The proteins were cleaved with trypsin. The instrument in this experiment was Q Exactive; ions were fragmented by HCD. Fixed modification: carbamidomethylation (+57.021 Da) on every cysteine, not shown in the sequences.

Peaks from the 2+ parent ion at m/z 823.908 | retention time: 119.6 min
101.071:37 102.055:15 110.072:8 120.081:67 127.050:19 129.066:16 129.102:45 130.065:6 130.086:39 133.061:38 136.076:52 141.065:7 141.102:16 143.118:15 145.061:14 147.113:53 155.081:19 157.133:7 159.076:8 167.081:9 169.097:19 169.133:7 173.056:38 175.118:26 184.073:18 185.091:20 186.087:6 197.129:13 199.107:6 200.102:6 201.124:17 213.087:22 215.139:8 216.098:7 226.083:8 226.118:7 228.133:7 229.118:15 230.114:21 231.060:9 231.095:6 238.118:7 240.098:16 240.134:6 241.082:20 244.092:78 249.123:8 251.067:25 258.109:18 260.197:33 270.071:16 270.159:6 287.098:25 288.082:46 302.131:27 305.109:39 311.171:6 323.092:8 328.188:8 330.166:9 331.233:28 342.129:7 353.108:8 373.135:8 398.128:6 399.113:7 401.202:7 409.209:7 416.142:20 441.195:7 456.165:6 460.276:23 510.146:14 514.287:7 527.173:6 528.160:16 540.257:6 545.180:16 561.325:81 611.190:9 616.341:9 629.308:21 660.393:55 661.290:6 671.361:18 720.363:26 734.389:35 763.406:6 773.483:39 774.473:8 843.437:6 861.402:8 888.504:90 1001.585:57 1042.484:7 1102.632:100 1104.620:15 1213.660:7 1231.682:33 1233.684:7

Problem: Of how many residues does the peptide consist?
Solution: 15 amino acid residues.

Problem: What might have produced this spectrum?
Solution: GDDQETLDLVTEAIK
Probability: 0.99
Runners-up: n/a

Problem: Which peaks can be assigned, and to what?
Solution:
mz,ion
1102.632,y10+
888.504,y8+
561.325,y5+
244.092,internal DQ
1001.585,y9+
660.393,y6+
147.113,y1+
288.082,b3+
129.102,y1-H2O+
773.483,y7+
130.086,y1-NH3+
173.056,b2+
101.071,imm. Q
1231.682,y11+
260.197,y2+
331.233,y3+
460.276,y4+
213.087,internal ET-H2O
230.114,internal QE-CO
416.142,b4+
258.109,internal QE
671.361,y12-H2O++
201.124,internal VT
270.071,b3-H2O+
528.160,b5-NH3+
545.180,b5+
240.098,internal QE-H2O
102.055,imm. E
229.118,internal LD
145.061,a2+
197.129,internal TL-H2O
330.166,internal TLD
616.341,y11++
231.060,internal DD
328.188,internal DLV
373.135,internal DQE
215.139,internal TL
1213.660,y11-H2O+
216.098,internal DQ-CO
401.202,internal VTEA
399.113,b4-NH3+
231.095,internal ET
398.128,b4-H2O+
527.173,b5-H2O+

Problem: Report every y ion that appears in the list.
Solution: y1, y2, y3, y4, y5, y6, y7, y8, y9, y10 and y11.

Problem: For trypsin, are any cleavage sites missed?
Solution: No, none.

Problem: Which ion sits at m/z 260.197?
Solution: Peak m/z 260.197 -> y2+: the last 2 residues (IK), charge 1+.